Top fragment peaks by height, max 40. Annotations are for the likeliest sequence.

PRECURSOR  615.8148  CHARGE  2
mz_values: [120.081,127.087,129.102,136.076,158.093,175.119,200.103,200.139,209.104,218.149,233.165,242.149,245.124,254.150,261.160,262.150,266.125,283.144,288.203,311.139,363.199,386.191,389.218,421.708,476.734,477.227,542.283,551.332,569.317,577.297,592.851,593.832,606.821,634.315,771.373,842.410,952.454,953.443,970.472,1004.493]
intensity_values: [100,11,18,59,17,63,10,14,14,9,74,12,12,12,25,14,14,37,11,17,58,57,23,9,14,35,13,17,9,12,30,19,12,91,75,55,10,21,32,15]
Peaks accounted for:
- y(1) +R, 175.119
- y(2) +S, 262.150
- y(3) +T, 363.199
- y(5) +VD, 577.297
- y(6) +G, 634.315
- y(7) +H, 771.373
- y(7)++, 386.191
- y(8) +A, 842.410
- y(8)++, 421.708
- y(9) +Q, 970.472
- y(10)++ +L, 542.283
- b(2) +FL, 261.160
- b(3) +Q, 389.218
- y(1)-NH3, 158.093
- y(2)-NH3, 245.124
- y(9)-NH3, 953.443
- y(9)-NH3++, 477.227
- b(9)-NH3, 952.454
- b(9)-NH3++, 476.734
- a(2), 233.165
- int. QA, 200.103
- int. AH, 209.104
- int. LQ, 242.149
- int. AHG, 266.125
- imm(F), 120.081
Best hit: FLQAHGVDTSR
Conf.: secure
Molecular formula: C53H83N17O17; Bonds covered: 9 of 10; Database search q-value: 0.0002; Protein: ubiquitinyl hydrolase 1 (PTSG_09392, F2UMH7); Residues: 1266-1276; Protein's organism: Salpingoeca rosetta; Residues the ladder does not order: V7-D8

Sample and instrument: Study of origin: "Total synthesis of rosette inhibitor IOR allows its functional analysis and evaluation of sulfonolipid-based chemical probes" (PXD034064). Photoaffinity probe (7.5 µM) labelling with UV crosslinking, then click chemistry to biotin-TAMRA. Streptavidin enrichment with on-bead trypsin/Lys-C digestion, or in-gel digestion. Nano-LC on a 50 cm C18 column, DDA on Q Exactive Plus/HF. The digest was prepared with trypsin.